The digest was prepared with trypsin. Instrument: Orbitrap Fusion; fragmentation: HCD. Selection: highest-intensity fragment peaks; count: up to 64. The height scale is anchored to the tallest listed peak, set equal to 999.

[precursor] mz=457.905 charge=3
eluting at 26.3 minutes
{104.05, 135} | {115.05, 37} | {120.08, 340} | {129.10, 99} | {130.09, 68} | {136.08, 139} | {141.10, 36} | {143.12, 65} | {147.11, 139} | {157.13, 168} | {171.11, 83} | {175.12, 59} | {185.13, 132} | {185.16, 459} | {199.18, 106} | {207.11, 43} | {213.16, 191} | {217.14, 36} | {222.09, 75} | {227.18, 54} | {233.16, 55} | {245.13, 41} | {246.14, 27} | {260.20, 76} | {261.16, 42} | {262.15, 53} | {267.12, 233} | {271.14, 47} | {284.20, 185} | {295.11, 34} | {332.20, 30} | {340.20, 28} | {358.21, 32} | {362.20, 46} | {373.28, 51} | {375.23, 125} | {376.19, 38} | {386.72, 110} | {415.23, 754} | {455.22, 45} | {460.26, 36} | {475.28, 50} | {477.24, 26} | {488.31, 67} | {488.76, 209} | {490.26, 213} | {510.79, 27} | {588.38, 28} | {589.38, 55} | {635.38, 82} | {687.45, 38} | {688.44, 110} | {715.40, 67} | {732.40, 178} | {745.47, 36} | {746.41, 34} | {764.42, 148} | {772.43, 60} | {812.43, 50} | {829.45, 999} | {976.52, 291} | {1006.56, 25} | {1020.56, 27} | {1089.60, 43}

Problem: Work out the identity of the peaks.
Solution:
147.11 y1
260.20 y2
373.28 y3
488.31 y4
635.38 y5
764.42 y6
1006.56 y7
295.11 b2
129.10 y1-H2O
130.09 y1-NH3
746.41 y6-H2O
267.12 a2
376.19 FDL internal
477.24 YAK[GG] internal
104.05 immonium M
120.08 immonium F
136.08 immonium Y

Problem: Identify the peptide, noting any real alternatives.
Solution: MYAK[GG]EFDLLK (firm, 99%)

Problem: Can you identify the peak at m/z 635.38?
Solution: The peak at m/z 635.38 comes from y5, that is, the last 5 residues (FDLLK), charge 1+.

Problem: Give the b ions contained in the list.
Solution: b2.